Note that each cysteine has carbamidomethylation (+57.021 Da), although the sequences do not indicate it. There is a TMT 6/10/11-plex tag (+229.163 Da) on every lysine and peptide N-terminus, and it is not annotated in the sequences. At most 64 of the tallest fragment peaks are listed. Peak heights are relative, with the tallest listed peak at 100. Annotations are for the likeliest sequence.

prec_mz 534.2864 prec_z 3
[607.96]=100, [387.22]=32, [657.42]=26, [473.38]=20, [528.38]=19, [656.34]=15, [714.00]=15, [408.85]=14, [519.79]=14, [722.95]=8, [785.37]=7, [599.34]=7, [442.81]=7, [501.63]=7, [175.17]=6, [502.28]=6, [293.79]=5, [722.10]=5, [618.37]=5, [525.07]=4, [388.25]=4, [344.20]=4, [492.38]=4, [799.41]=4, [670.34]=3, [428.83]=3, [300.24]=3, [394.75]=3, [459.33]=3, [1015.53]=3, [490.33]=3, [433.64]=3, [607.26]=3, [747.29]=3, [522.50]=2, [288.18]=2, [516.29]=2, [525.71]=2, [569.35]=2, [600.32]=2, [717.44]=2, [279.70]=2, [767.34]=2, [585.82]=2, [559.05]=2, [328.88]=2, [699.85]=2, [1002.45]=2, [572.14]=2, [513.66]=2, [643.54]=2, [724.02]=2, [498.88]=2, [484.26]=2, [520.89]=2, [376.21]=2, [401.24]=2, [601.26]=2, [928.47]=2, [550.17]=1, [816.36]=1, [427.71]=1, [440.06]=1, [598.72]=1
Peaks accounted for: 175.17 (y1 +R), 288.18 (y2 +L), 387.22 (y3 +V), 502.28 (y4 +D), 599.34 (y5 +P), 300.24 (y5^2), 656.34 (y6 +G), 785.37 (y7 +E), 1015.53 (y9 +TE), 293.79 (b3^2 +RAE), 344.20 (b4^2 +T), 408.85 (b5^2 +E), 473.38 (b6^2 +E), 1002.45 (b7 +G), 607.96 (b9^2 +PD), 657.42 (b10^2 +V), 714.00 (b11^2 +L), 569.35 (b3-17), 670.34 (b4-17), 799.41 (b5-17), 528.38 (prec-18^3), 388.25 (y3 13C), 600.32 (y5 13C)
Peptide candidates:
#1 RAETEEGPDVLR - 0.99
Molecular formula: C64[13C]4H114N19[15N]O24; Calculated monoisotopic mass: 1599.8419 Da; Precursor mass error: -2.8 ppm; Bonds covered: 9 of 11; Protein match: Protein transport protein SEC23 (Sec23a, F7F6X6); Cleavage: one end was not made by the enzyme; Order not fixed by the main ion series: R1-E3

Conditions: This sample is of Rattus norvegicus origin. Experimental condition: strain: Han Wistar (RjHan:WI); time: 12 weeks on diet; diet: CDAA and CSAA animals mixed in one TMT plex. Digestion enzyme: trypsin. Acquired on Orbitrap Fusion Lumos with CID. Expect fragment mass errors of up to 0.5 m/z.